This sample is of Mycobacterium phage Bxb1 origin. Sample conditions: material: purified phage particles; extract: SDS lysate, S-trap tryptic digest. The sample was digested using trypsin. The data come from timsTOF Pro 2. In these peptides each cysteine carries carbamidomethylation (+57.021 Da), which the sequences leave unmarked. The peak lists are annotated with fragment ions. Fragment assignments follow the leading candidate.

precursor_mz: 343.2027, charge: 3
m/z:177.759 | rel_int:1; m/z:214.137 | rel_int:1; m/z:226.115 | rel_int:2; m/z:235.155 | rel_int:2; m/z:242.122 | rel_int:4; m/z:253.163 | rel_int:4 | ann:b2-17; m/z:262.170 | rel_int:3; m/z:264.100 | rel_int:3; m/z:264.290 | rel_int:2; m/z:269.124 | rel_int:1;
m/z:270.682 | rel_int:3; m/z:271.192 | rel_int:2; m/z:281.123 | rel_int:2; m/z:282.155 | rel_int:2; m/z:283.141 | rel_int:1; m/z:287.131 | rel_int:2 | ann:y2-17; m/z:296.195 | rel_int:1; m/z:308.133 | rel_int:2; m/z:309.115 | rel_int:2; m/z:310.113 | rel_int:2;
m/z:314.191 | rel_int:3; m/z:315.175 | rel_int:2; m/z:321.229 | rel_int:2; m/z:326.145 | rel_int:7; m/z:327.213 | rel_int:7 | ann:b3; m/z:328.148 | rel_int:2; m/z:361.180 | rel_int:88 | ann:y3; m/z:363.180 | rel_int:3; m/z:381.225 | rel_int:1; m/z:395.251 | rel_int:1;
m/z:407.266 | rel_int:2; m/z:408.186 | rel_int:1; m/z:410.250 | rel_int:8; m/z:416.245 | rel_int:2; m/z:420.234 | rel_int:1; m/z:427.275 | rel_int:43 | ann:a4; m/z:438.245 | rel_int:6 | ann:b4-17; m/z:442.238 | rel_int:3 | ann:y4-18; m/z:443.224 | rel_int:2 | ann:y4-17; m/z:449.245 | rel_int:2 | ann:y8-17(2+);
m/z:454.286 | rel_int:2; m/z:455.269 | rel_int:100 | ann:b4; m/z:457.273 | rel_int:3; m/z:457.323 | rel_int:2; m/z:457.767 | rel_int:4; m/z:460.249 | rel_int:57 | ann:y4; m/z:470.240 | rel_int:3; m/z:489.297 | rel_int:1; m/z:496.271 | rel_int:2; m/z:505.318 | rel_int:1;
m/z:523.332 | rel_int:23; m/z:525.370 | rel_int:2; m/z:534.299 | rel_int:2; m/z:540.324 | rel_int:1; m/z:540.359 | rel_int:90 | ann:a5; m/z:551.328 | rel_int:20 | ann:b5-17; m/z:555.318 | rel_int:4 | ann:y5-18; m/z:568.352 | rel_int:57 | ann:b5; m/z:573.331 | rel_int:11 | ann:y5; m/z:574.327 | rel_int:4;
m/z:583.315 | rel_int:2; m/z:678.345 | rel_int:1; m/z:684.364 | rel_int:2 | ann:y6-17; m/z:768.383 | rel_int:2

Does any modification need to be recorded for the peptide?
No reportable modification.

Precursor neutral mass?
1026.586 Da, which is the difference m/z − 1.00728 multiplied by 3.

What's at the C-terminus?
Arginine, symbol R.

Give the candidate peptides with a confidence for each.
{"LRGQLVGER": "very high"}

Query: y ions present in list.
y3, y4 and y5.